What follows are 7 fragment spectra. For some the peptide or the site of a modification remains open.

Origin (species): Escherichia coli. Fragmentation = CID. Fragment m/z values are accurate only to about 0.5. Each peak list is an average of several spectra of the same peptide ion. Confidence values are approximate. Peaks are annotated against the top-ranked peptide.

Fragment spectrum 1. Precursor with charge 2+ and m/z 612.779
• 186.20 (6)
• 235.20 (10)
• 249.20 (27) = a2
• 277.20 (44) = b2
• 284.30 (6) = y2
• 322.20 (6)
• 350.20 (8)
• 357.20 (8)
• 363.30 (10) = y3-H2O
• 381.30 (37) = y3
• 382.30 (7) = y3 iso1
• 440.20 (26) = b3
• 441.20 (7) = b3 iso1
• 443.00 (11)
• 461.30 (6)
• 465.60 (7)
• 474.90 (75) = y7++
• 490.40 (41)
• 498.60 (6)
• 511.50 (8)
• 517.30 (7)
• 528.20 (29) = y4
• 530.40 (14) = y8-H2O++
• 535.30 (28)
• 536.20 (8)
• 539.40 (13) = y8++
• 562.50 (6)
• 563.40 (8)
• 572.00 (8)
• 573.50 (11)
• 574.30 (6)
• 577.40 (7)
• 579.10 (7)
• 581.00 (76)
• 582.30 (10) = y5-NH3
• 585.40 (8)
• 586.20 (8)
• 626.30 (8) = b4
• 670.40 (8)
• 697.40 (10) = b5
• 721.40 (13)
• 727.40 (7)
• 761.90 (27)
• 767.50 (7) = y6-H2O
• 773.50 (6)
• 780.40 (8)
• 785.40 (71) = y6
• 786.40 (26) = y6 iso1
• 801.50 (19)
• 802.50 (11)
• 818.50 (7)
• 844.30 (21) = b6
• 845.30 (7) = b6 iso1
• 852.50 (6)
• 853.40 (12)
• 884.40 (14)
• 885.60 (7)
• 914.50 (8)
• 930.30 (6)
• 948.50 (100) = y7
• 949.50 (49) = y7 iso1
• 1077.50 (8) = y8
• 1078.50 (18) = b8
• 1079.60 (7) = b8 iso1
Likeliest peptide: FEYWAM[Oxidation]PHK
Posterior probability: 99%
Molecular formula: C59H77N13O14S
Species: Escherichia coli

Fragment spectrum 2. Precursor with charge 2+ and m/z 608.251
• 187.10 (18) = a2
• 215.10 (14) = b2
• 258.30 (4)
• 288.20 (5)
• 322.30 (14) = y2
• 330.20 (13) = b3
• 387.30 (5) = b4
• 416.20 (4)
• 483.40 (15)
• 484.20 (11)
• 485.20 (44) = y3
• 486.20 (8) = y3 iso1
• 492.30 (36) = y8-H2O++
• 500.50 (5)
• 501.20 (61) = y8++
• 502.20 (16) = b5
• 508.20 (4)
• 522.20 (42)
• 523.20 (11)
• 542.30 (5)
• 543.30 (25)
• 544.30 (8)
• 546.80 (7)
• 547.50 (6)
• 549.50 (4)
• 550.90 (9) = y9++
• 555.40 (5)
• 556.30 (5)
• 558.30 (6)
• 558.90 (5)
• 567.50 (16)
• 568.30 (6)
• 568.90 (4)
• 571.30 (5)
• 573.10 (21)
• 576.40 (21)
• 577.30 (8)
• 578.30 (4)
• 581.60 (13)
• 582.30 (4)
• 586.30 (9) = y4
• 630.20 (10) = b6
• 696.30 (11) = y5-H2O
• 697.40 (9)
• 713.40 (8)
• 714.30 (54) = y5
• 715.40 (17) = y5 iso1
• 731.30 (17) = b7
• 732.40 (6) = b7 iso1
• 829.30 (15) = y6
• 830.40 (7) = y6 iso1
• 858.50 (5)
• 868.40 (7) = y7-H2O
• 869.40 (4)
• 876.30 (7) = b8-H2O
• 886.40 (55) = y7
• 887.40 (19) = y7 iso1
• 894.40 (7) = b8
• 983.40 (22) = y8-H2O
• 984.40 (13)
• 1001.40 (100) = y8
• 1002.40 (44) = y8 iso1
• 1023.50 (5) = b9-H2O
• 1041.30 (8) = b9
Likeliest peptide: DVDGDQTYM[Oxidation]R
Posterior probability: 99%
Molecular formula: C48H74N14O21S
Species: Escherichia coli

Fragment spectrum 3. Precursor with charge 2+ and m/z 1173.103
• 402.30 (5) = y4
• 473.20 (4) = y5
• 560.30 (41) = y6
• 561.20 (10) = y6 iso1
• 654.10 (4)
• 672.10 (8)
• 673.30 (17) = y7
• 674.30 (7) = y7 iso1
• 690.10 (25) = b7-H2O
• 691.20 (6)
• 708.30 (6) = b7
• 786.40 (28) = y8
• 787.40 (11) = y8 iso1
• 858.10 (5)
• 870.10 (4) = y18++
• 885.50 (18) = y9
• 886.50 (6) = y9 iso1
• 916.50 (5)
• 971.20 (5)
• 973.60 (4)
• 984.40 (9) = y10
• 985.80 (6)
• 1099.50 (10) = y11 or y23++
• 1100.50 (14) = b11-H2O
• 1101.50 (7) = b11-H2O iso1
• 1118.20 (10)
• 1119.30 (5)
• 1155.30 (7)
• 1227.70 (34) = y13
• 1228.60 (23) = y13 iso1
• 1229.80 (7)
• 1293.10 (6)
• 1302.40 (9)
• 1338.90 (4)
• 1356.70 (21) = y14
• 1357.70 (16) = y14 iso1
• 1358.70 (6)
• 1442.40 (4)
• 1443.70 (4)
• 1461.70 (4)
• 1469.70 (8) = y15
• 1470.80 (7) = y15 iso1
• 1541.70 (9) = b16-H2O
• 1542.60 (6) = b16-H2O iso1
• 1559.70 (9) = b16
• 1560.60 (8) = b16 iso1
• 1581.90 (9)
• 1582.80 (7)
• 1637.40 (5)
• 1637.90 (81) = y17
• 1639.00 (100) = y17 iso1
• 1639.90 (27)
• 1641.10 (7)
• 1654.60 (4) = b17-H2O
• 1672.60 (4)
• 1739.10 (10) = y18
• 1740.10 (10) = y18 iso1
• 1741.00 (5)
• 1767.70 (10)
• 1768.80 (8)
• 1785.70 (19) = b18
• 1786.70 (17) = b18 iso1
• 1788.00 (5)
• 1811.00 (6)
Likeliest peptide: FSGEDATPALEGADVVLISAGVAR
Posterior probability: 99%
Molecular formula: C102H165N27O36
Species: Escherichia coli

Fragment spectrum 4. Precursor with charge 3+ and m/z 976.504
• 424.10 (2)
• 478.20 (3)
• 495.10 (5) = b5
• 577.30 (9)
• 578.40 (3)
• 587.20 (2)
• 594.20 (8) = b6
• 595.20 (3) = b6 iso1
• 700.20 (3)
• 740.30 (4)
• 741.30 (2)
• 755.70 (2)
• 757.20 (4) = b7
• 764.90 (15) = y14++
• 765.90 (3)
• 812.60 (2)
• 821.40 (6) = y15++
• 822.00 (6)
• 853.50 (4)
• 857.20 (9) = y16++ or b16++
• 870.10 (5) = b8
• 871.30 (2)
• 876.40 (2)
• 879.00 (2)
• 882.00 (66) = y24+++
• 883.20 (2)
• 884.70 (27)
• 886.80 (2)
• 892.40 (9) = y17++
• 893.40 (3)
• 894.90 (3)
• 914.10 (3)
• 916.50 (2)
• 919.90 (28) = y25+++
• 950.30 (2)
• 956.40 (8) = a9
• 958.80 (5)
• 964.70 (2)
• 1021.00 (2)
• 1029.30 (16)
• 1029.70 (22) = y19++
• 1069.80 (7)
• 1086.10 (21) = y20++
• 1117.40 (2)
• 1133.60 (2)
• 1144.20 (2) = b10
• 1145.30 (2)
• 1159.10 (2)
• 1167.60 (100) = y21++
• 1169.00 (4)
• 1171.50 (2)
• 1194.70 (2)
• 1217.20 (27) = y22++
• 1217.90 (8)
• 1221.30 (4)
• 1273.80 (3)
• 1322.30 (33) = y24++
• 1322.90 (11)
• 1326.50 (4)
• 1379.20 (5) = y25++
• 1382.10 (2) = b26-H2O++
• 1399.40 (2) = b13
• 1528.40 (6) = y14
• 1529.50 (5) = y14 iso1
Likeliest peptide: AVNPLVYLNC[Carbamidomethyl]AALPESVAESELFGHVK
Posterior probability: 99%
Molecular formula: C132H207N33O40S
Species: Escherichia coli

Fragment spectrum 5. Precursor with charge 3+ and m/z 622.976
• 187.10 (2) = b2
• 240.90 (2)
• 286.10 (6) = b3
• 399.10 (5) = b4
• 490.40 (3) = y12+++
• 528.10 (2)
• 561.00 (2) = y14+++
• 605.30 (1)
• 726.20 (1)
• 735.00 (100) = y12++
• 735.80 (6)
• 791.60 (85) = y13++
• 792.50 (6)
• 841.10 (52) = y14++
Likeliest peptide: DAVIPGLQKDYEEDFK
Posterior probability: 60%

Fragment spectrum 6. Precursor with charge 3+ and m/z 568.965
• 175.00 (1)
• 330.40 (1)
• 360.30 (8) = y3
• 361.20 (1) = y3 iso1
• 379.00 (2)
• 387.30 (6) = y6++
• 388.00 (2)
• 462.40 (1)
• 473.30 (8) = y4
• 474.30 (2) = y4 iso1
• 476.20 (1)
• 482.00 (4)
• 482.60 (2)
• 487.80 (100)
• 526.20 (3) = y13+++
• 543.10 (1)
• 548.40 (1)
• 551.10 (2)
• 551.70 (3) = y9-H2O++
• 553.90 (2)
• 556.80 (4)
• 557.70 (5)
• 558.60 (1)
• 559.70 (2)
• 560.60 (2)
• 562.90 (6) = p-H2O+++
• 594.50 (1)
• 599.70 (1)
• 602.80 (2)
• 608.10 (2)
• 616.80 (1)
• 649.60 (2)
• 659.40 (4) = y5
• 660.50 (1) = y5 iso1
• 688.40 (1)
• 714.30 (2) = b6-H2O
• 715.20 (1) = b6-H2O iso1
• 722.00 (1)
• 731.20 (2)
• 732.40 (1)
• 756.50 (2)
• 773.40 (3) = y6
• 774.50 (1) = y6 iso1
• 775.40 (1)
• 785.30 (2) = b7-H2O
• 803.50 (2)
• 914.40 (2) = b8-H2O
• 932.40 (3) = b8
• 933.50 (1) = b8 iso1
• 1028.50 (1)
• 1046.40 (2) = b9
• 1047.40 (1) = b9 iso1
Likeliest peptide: EDIRAFAENWLGKR
Posterior probability: 99%
Molecular formula: C76H117N23O22
Species: Escherichia coli

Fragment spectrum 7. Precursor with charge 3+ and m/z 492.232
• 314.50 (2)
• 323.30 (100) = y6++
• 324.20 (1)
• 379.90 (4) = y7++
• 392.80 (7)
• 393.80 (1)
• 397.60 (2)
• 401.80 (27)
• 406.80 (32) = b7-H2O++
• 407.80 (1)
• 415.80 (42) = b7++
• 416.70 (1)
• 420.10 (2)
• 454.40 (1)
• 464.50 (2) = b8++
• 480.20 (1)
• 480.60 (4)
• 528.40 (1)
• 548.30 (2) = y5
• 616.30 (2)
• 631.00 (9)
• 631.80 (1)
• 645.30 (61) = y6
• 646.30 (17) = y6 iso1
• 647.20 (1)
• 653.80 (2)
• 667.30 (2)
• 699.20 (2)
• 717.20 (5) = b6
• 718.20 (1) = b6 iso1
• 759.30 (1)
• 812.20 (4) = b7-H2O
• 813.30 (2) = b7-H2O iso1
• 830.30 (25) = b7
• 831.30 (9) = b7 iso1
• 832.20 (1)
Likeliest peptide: AYHDETLPQESGK
Posterior probability: 90%
Molecular formula: C63H95N17O24
Species: Escherichia coli